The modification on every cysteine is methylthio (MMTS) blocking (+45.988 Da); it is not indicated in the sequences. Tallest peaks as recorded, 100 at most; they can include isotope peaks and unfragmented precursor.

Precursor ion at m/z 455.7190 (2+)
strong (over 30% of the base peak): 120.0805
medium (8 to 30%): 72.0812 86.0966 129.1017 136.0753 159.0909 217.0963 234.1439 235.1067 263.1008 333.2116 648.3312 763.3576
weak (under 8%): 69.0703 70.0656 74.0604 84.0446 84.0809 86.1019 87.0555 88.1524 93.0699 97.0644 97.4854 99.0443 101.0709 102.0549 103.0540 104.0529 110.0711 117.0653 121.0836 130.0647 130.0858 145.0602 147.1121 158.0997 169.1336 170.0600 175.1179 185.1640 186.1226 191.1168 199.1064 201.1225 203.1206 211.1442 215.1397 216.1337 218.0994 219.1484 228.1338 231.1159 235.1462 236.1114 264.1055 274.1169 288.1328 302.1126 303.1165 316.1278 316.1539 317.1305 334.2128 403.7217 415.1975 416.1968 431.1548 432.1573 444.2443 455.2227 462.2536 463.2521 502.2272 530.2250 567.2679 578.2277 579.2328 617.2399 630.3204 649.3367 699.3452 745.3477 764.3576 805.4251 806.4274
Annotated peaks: imm(F) = 120.0805 | y5+ = 648.3312 | a2+ = 235.1067 | y2+ = 234.1439 | y6+ = 763.3576 | imm(W) = 159.0909 | y3+ = 333.2116 | imm(V) = 72.0812 | y1-H2O+ = 129.1017 | b2+ = 263.1008 | y1+ = 147.1121 | internal DWE = 431.1548 | imm(F) 13C = 121.0836 | imm(K-NH3) = 84.0809 | internal WE = 316.1278 | y5+ 13C = 649.3367 | y6+ 13C = 764.3576 | y4+ = 462.2536 | internal DW = 302.1126 | y1-NH3+ = 130.0858 | y2-H2O+ = 216.1337 | y4-H2O+ = 444.2443 | internal WEV = 415.1975 | internal DW-CO = 274.1169 | a2+ 13C = 236.1114 | imm(E) = 102.0549 | y5-NH3++ = 316.1539 | imm(E-H2O) = 84.0446 | internal WE 13C = 317.1305 | internal DWE 13C = 432.1573 | y2+ 13C = 235.1462 | internal WEV 13C = 416.1968 | internal DWEV = 530.2250 | y3+ 13C = 334.2128 | b2+ 13C = 264.1055 | y6-H2O+ = 745.3477 | internal WEVS = 502.2272 | internal WE-CO = 288.1328 | y5-H2O+ = 630.3204 | internal DW 13C = 303.1165 | b4+ = 578.2277
Candidate: FDWEVSK - very strong
Calculated mass: 909.4232 Da; Error: +0.2 ppm; Intensity explained: 75%; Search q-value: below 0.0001; Organism: Saccharomyces cerevisiae; Neutral mass: 909.423 Da; Stretches of unproven order: none

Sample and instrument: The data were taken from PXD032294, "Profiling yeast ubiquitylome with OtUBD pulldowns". The biological material was derived from Saccharomyces cerevisiae. Conditions of this sample: material: whole cell lysate, affinity pulldown eluate; medium: YPD; time: mid-exponential phase. Digest: trypsin. These spectra were measured on Q Exactive.